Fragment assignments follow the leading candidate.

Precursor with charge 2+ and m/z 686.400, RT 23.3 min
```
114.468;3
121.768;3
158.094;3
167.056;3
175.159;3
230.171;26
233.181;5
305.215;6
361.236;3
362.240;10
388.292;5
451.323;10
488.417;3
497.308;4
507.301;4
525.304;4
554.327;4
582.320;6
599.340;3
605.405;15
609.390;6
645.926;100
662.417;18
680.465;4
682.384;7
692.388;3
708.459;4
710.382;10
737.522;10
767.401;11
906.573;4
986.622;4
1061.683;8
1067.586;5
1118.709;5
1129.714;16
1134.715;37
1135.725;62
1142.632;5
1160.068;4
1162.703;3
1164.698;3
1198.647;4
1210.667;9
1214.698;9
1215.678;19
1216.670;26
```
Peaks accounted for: 305.22 [cleaved tag], 362.24 [b1], 451.32 [y1], 497.31 [a2], 507.30 [b2-H2O], 525.30 [b2], 554.33 [a3], 582.32 [b3], 605.41 [y3], 662.42 [y4], 682.38 [a4], 710.38 [b4], 767.40 [b5]
Peptide candidates:
1) (tmtpro)-GYGQGPGK(tmtpro), probability 0.99
Modified residues: a TMTpro tag on the N-terminus and a TMTpro tag on K8; Theoretical neutral mass: 1370.7803 Da; Intensity explained: 21%; Protein: E3 ubiquitin-protein ligase HECW2 (Hecw2, Q6I6G8); Position in protein: 1214-1221; Residues the ladder does not order: P6-G7

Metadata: The sample was taken from Mus musculus. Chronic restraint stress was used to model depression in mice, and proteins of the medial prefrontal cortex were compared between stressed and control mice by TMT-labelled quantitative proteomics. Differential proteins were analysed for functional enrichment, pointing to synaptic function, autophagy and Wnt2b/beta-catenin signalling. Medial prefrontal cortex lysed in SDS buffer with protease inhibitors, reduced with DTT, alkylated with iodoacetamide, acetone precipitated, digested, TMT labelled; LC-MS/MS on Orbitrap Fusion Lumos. The sample: material: medial prefrontal cortex. The proteins underwent trypsin digestion. The peptides were measured on Orbitrap Fusion Lumos.